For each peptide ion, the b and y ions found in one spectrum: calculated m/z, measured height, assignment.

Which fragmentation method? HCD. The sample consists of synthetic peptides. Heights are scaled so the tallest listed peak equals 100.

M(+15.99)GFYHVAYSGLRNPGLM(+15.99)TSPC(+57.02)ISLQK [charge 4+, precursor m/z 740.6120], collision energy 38
147.113 28 y1
205.064 23 b2
275.171 13 y2
326.631 8 b5(2+)
352.133 34 b3
376.165 7 b6(2+)
388.255 12 y3
411.684 6 b7(2+)
423.231 32 y7(2+)
475.287 41 y4
515.196 6 b4
556.265 7 b15(3+)
588.372 16 y5
652.255 23 b5
699.835 5 b12(2+)
748.402 24 y6
751.323 16 b6
756.856 18 b13(2+)
822.360 14 b7
833.893 46 b15(2+)
845.455 100 y7
859.440 13 y15(2+)
890.435 30 b16(2+)
932.487 17 y8
1033.535 10 y9

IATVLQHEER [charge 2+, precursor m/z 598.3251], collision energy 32
175.119 17 y1
185.128 35 b2
286.176 32 b3
304.162 23 y2
349.664 2 y5(2+)
385.245 14 b4
406.206 20 y6(2+)
433.204 14 y3
455.741 19 y7(2+)
498.329 2 b5
506.265 50 y8(2+)
541.783 42 y9(2+)
570.263 50 y4
698.322 59 y5
763.446 2 b7
811.406 100 y6
892.489 2 b8
910.474 29 y7
1011.522 58 y8
1082.559 22 y9

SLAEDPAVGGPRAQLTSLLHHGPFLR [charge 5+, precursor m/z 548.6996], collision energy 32
175.119 13 y1
201.123 26 b2
272.160 6 b3
288.203 1 y2
363.706 13 y6(2+)
392.893 1 y10(3+)
401.203 3 b4
432.235 17 y7(2+)
488.777 5 y8(2+)
516.230 14 b5
532.324 8 y4
545.319 3 y9(2+)
588.835 12 y10(2+)
589.346 32 y5
613.283 14 b6
615.020 4 y16(3+)
634.027 15 y17(3+)
639.359 9 y11(2+)
653.034 100 y18(3+)
675.344 2 b14(2+)
684.320 20 b7
686.057 33 y19(3+)
695.901 5 y12(2+)
709.736 9 y20(3+)
726.405 22 y6
742.087 17 y21(3+)
780.429 11 y22(3+)
863.464 8 y7

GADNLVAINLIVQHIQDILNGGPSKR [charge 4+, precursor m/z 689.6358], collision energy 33
129.066 24 b2
175.119 18 y1
244.093 23 b3
301.174 14 y6(2+)
358.136 16 b4
414.738 18 y8(2+)
471.220 38 b5
487.299 20 y4
601.342 38 y6
705.739 22 y19(3+)
715.385 50 y7
717.894 23 y13(2+)
729.418 31 y20(3+)
762.441 32 y21(3+)
828.469 35 y8
831.458 99 y15(2+)
888.000 100 y16(2+)
944.542 53 y17(2+)
1001.563 89 y18(2+)
1058.105 33 y19(2+)
1093.624 35 y20(2+)
1094.620 38 b11
1184.638 24 y11